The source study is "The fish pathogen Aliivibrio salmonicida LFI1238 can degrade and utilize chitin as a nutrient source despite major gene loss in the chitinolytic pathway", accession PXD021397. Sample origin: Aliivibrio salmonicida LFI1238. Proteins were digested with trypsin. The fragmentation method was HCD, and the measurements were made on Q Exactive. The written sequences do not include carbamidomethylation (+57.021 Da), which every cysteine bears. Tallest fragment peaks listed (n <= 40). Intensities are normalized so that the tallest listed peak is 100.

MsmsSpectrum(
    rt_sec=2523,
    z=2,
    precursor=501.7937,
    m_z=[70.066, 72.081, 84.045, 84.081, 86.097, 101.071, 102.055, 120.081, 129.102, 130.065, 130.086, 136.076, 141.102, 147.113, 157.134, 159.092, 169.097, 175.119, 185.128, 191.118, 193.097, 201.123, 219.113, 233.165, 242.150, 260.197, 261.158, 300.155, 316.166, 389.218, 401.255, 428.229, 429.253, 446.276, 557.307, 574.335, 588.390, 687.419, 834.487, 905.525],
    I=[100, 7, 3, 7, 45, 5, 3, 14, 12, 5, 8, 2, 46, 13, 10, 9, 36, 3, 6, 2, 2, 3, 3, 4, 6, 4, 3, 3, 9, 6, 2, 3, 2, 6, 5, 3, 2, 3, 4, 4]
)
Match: PAFIQWLK - confident, 99%
Mods: none; Calculated mass: 1001.5698 Da; Share of listed intensity explained: 89%; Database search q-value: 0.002; From protein: Methyl-accepting chemotaxis protein (VSAL_I1636, B6EMD7); Protein's organism: Aliivibrio salmonicida; Residues whose order the peaks leave open: none
Identified fragments: 70.066 imm(P), 141.102 a2+, 86.097 imm(L/I), 169.097 b2+, 120.081 imm(F), 147.113 y1+, 129.102 y1-H2O+, 159.092 imm(W), 316.166 b3+, 130.086 y1-NH3+, 84.081 imm(K-NH3), 389.218 int. FIQ, 446.276 y3+, 242.150 int. IQ, 101.071 imm(Q), 557.307 b5+, 260.197 y2+, 834.487 y6+, 905.525 y7+, 233.165 int. FI-CO, 84.045 imm(Q-NH3), 261.158 int. FI, 687.419 y5+, 574.335 y4+, 428.229 int. IQW, 219.113 int. AF, 401.255 a4+, 429.253 b4+, 191.118 int. AF-CO